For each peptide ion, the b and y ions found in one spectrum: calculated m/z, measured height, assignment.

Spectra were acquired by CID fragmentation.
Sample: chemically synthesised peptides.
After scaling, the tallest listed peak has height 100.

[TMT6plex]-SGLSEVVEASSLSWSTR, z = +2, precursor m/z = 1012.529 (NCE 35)
317.202=6% <b1>
363.199=4% <y3>
374.224=7% <b2>
487.308=18% <b3>
549.278=7% <y4>
562.273=1% <y10^2>
574.340=16% <b4>
636.310=14% <y5>
661.341=1% <y12^2>
703.382=59% <b5>
749.394=9% <y6>
802.451=63% <b6>
825.920=1% <y15^2>
836.426=10% <y7>
854.431=2% <y16^2>
901.519=47% <b7>
923.458=25% <y8>
994.495=100% <y9>
1030.562=40% <b8>
1101.599=26% <b9>
1123.538=38% <y10>
1188.631=12% <b10>
1222.606=44% <y11>
1275.663=3% <b11>
1321.675=37% <y12>
1388.747=9% <b12>
1450.717=13% <y13>
1475.779=10% <b13>
1537.749=20% <y14>
1650.833=4% <y15>
1661.858=2% <b14>
1707.855=9% <y16>
1748.890=1% <b15>
1849.938=7% <b16>

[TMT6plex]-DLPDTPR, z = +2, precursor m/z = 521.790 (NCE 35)
175.119=6% <y1>
272.172=2% <y2>
293.153=1% <y5^2>
345.197=13% <b1>
373.219=60% <y3>
458.281=11% <b2>
585.299=6% <y5>
670.361=100% <b4>
698.383=14% <y6>
771.409=9% <b5>
868.461=1% <b6>

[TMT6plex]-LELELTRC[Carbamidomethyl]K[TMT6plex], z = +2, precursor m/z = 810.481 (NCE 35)
343.254=33% <b1>
376.276=22% <y1>
453.773=17% <y5^2>
472.297=84% <b2>
518.295=7% <y6^2>
536.306=46% <y2>
542.832=9% <b7^2>
574.837=77% <y7^2>
585.381=35% <b3>
622.847=8% <b8^2>
639.358=12% <y8^2>
692.407=18% <y3>
714.424=100% <b4>
793.455=86% <y4>
827.508=29% <b5>
906.539=68% <y5>
928.555=14% <b6>
1035.582=43% <y6>
1084.656=30% <b7>
1148.666=61% <y7>
1244.687=12% <b8>
1277.708=51% <y8>